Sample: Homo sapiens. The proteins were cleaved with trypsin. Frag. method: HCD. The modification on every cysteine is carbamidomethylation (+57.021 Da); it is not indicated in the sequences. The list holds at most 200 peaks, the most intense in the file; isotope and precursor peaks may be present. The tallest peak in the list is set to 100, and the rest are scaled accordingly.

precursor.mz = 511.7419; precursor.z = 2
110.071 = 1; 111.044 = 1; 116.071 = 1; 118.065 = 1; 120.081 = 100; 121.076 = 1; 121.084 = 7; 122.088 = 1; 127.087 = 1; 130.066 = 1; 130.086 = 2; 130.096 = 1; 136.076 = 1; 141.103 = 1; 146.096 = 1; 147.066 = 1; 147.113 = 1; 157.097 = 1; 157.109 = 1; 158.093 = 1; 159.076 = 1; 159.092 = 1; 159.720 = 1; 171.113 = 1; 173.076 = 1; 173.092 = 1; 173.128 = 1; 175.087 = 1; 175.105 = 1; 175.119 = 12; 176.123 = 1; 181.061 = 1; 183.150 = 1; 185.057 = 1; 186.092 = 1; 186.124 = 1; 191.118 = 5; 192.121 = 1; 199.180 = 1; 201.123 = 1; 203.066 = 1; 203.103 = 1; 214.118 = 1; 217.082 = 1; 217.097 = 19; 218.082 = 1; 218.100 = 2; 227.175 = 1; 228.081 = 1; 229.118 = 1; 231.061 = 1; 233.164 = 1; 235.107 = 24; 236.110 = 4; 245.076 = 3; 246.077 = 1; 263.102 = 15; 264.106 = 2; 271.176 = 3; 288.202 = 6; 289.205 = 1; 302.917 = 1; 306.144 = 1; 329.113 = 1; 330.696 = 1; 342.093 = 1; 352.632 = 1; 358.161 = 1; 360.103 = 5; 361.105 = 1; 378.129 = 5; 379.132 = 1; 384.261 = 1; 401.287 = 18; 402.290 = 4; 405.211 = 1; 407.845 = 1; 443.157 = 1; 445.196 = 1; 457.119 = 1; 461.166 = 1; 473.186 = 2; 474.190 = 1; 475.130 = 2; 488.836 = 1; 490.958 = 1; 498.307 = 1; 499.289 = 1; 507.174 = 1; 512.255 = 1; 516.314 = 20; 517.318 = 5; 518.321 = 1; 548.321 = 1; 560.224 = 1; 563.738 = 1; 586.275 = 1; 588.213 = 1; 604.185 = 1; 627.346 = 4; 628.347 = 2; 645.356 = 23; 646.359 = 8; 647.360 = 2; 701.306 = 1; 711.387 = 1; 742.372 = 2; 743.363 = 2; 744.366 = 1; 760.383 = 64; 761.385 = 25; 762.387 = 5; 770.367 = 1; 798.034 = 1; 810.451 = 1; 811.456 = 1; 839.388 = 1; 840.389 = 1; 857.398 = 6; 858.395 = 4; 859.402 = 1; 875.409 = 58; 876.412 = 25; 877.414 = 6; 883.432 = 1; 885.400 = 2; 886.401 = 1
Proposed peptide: FDDEN[Deamidated]LIR
Chance of being right: 0.99
Modified residues: deamidation on N5 | Theoretical neutral mass: 1021.4716 Da | Error: -2.3 ppm | Cleavages seen: 7 of 7 | Precursor neutral mass: 1021.469 Da | Order not shown by the fragments: none
Assigned peaks:
Imm-F	120.081
y6	760.383
y7	875.409
y6 isotope	761.385
y7 isotope	876.412
a2	235.107
y5	645.356
y4	516.314
y3	401.287
b2	263.102
y1	175.119
y5 isotope	646.359
Imm-F isotope	121.084
y7 2nd isotope	877.414
y7-H2O	857.398
y2	288.202
b3	378.129
y6 2nd isotope	762.387
int(DDE)	360.103
y4 isotope	517.318
y3 isotope	402.290
y5-H2O	627.346
y7-H2O isotope	858.395
a2 isotope	236.110
y2-NH3	271.176
int(DE)	245.076
int(DDEN[Deamidated])	475.130
y6-NH3	743.363
y6-H2O	742.372
int(DEN[Deamidated]L)	473.186
y5-H2O isotope	628.347
y5 2nd isotope	647.360
b2 isotope	264.106
int(DD)	231.061
y3-NH3	384.261
b3 isotope	379.132
int(DE-CO)	217.082
int(LI-CO)	199.180
y1-NH3	158.093
y7-H2O 2nd isotope	859.402
y4-H2O	498.307
b4	507.174
y4-NH3	499.289
int(DDE) isotope	361.105
int(N[Deamidated]L)	229.118
int(N[Deamidated]L-CO)	201.123
int(LI)	227.175
y2 isotope	289.205
y1 isotope	176.123
int(DDE-H2O)	342.093
y4 2nd isotope	518.321
y6-NH3 isotope	744.366
b5-H2O	604.185
int(DEN[Deamidated]L) isotope	474.190
y1-H2O	157.109
int(EN[Deamidated]L)	358.161
int(DD-CO)	203.066
Imm-F 2nd isotope	122.088